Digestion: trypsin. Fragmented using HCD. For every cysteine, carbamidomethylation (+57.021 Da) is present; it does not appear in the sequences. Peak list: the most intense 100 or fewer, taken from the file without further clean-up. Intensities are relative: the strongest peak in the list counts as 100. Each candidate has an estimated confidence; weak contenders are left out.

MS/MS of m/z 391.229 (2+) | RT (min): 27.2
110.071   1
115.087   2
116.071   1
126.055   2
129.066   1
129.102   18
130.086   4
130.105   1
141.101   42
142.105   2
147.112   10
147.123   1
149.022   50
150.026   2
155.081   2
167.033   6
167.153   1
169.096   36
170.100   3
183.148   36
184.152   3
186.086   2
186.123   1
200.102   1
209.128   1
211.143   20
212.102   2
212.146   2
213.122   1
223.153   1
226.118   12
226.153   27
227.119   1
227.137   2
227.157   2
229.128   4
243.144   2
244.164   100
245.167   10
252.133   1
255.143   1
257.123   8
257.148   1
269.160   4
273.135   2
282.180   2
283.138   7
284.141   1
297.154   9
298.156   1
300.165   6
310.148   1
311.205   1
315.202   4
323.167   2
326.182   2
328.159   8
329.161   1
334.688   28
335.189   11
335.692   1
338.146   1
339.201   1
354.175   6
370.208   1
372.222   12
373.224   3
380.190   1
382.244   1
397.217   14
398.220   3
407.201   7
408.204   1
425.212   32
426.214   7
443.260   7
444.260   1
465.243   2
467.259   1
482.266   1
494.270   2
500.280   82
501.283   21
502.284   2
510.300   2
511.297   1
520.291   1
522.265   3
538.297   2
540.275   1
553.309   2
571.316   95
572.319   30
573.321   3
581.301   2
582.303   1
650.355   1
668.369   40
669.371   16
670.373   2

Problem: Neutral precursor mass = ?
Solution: M = (m/z − 1.00728) × 2 = 780.443 Da.

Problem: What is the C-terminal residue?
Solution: Lysine, i.e. K.

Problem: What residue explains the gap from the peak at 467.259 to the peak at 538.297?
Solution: Difference 71.038, in line with alanine (A) (residue mass 71.037).

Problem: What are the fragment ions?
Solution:
147.112,y1
244.164,y2
315.202,y3
372.222,y4
443.260,y5
500.280,y6
571.316,y7
668.369,y8
334.688,y8^2
211.143,b2
282.180,b3
339.201,b4
467.259,b6
538.297,b7
129.102,y1-H2O
130.086,y1-NH3
226.153,y2-H2O
227.137,y2-NH3
183.148,a2
311.205,a4
510.300,a7
129.066,internal-AG
141.101,internal-PA-CO
169.096,internal-PA
186.086,internal-GAG
200.102,internal-AGA
226.118,internal-PAG
257.123,internal-AGAG
297.154,internal-PAGA
354.175,internal-PAGAG
425.212,internal-PAGAGA
130.105,y1-H2O iso1
142.105,internal-PA-CO iso1
170.100,internal-PA iso1
184.152,a2 iso1
212.146,b2 iso1
227.157,y2-H2O iso1
245.167,y2 iso1
298.156,internal-PAGA iso1
335.189,y8^2 iso1
335.692,y8^2 iso2
373.224,y4 iso1
426.214,internal-PAGAGA iso1
444.260,y5 iso1
501.283,y6 iso1
502.284,y6 iso2
572.319,y7 iso1
573.321,y7 iso2
669.371,y8 iso1
670.373,y8 iso2

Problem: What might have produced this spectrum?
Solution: LPAGAGAPK 99%

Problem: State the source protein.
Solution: Tumor necrosis factor ligand superfamily member 13B (TNFSF13B, Q9Y275), residues 91 to 99.

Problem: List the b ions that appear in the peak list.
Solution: b2, b3, b4, b6 and b7.

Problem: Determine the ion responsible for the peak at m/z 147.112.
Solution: That peak, m/z 147.112, is y1: the last residue (K), charge 1+.